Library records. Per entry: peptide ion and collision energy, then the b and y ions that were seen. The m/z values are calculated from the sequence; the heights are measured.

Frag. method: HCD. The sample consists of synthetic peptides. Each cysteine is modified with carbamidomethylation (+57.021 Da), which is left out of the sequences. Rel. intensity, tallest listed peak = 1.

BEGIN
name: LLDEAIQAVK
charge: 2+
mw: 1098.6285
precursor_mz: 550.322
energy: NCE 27
| m/z | rel. int. | label |
| :-: | :-: | :-: |
| 147.113 | 0.09 | y1 |
| 227.175 | 0.53 | b2 |
| 246.181 | 0.04 | y2 |
| 317.218 | 0.08 | y3 |
| 342.202 | 0.14 | b3 |
| 445.277 | 0.11 | y4 |
| 471.245 | 0.03 | b4 |
| 493.779 | 0.15 | y9++ |
| 542.282 | 0.04 | b5 |
| 558.361 | 0.12 | y5 |
| 629.398 | 0.16 | y6 |
| 655.366 | 0.01 | b6 |
| 758.441 | 0.14 | y7 |
| 873.468 | 1.00 | y8 |
| 986.552 | 0.15 | y9 |
END

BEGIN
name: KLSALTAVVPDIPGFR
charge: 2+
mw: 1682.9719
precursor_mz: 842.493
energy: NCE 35
| m/z | rel. int. | label |
| :-: | :-: | :-: |
| 175.119 | 0.15 | y1 |
| 242.186 | 0.09 | b2 |
| 329.218 | 0.06 | b3 |
| 400.255 | 0.08 | b4 |
| 476.262 | 0.25 | y4 |
| 513.340 | 0.15 | b5 |
| 589.346 | 1.00 | y5 |
| 614.387 | 0.07 | b6 |
| 685.424 | 0.12 | b7 |
| 704.373 | 0.04 | y6 |
| 784.493 | 0.13 | b8 |
| 801.425 | 0.59 | y7 |
| 883.561 | 0.10 | b9 |
| 900.494 | 0.37 | y8 |
| 999.562 | 0.31 | y9 |
| 1070.599 | 0.38 | y10 |
| 1095.641 | 0.02 | b11 |
| 1171.647 | 0.52 | y11 |
| 1284.731 | 0.14 | y12 |
| 1355.768 | 0.07 | y13 |
| 1442.800 | 0.13 | y14 |
| 1555.884 | 0.02 | y15 |
END

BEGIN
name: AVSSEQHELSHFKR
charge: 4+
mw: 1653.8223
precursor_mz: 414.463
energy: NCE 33
| m/z | rel. int. | label |
| :-: | :-: | :-: |
| 171.113 | 0.37 | b2 |
| 175.119 | 0.59 | y1 |
| 225.645 | 0.02 | y3++ |
| 258.145 | 0.02 | b3 |
| 294.174 | 0.30 | y4++ |
| 303.214 | 0.22 | y2 |
| 337.690 | 0.18 | y5++ |
| 351.858 | 0.09 | y8+++ |
| 394.232 | 0.12 | y6++ |
| 394.544 | 0.01 | y9+++ |
| 437.558 | 0.04 | y10+++ |
| 450.282 | 0.71 | y3 |
| 458.754 | 0.23 | y7++ |
| 466.569 | 0.33 | y11+++ |
| 491.235 | 0.06 | b9++ |
| 495.580 | 0.42 | y12+++ |
| 527.283 | 1.00 | y8++ |
| 587.341 | 0.37 | y4 |
| 591.312 | 0.13 | y9++ |
| 655.834 | 0.30 | y10++ |
| 674.373 | 0.56 | y5 |
| 699.350 | 0.28 | y11++ |
| 739.337 | 0.02 | b7 |
| 742.866 | 0.17 | y12++ |
| 787.457 | 0.51 | y6 |
| 916.500 | 0.45 | y7 |
| 1053.559 | 0.15 | y8 |
END

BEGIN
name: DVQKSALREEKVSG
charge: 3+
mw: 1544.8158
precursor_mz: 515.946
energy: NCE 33
| m/z | rel. int. | label |
| :-: | :-: | :-: |
| 163.071 | 1.00 | y2 |
| 215.103 | 0.44 | b2 |
| 262.140 | 0.09 | y3 |
| 315.166 | 0.01 | b6++ |
| 343.161 | 0.14 | b3 |
| 390.235 | 0.04 | y4 |
| 402.714 | 0.03 | y7++ |
| 449.759 | 0.04 | b8++ |
| 459.256 | 0.03 | y8++ |
| 471.256 | 0.03 | b4 |
| 494.775 | 0.11 | y9++ |
| 514.280 | 0.03 | b9++ |
| 519.277 | 0.02 | y5 |
| 538.291 | 0.69 | y10++ |
| 558.288 | 0.04 | b5 |
| 578.801 | 0.10 | b10++ |
| 602.338 | 0.92 | y11++ |
| 642.849 | 0.49 | b11++ |
| 666.367 | 0.65 | y12++ |
| 692.383 | 0.29 | b12++ |
| 804.421 | 0.02 | y7 |
| 917.505 | 0.01 | y8 |
| 988.542 | 0.01 | y9 |
| 1075.574 | 0.07 | y10 |
END

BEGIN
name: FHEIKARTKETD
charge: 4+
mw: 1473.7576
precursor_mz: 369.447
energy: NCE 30
| m/z | rel. int. | label |
| :-: | :-: | :-: |
| 134.045 | 0.38 | y1 |
| 235.092 | 0.18 | y2 |
| 285.135 | 0.61 | b2 |
| 354.536 | 0.11 | y9+++ |
| 371.217 | 0.03 | b9+++ |
| 410.712 | 0.26 | y7++ |
| 414.177 | 0.42 | b3 |
| 414.231 | 0.06 | b10+++ |
| 443.237 | 1.00 | y11+++ |
| 447.914 | 0.07 | b11+++ |
| 474.759 | 0.35 | y8++ |
| 527.261 | 0.02 | b4 |
| 531.301 | 0.09 | y9++ |
| 556.322 | 0.05 | b9++ |
| 595.822 | 0.08 | y10++ |
| 820.416 | 0.03 | y7 |
END